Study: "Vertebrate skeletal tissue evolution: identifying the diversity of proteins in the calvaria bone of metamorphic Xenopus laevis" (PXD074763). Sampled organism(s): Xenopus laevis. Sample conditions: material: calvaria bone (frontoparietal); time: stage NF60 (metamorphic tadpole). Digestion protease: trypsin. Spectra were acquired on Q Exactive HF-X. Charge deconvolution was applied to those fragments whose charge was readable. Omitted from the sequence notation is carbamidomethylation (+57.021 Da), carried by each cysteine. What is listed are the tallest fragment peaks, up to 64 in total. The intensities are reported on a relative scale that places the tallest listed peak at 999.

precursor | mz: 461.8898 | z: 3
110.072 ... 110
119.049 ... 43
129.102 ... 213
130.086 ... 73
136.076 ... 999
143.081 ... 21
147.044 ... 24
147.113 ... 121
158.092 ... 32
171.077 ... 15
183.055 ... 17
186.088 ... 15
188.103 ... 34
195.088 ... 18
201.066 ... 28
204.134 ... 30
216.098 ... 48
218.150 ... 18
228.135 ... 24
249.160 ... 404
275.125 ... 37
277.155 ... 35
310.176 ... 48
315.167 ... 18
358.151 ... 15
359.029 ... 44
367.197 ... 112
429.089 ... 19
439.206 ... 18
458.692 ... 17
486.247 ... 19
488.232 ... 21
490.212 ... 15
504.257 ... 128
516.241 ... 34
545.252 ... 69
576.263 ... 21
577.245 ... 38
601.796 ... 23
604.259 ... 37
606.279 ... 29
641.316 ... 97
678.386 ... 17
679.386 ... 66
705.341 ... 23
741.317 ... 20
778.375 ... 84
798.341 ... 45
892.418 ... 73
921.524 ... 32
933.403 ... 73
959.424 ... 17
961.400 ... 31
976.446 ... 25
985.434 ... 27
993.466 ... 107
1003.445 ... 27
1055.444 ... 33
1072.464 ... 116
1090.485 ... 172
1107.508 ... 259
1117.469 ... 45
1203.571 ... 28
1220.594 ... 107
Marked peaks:
147.113  y1
310.176  y2
367.197  y3
504.257  y4
641.316  y5
778.375  y6
892.418  y7
993.466  y8
1107.508  y9
1220.594  y10
277.155  b2
129.102  y1-H2O
130.086  y1-NH3
486.247  y4-H2O
976.446  y8-NH3
488.232  y8-H2O++
1090.485  y9-NH3
545.252  y9-H2O++
1203.571  y10-NH3
601.796  y10-H2O++
249.160  a2
188.103  internal NT-CO
195.088  internal HG
216.098  internal NT
228.135  internal IN
275.125  internal HH
358.151  internal HGY
110.072  immonium H
136.076  immonium Y
Putative IDs:
#1 YINTNHHHGYK	0.99
Error: -0.3 ppm
Intensity explained: 76%
Bond coverage: 10 of 10
Cleavage: one end was not made by the enzyme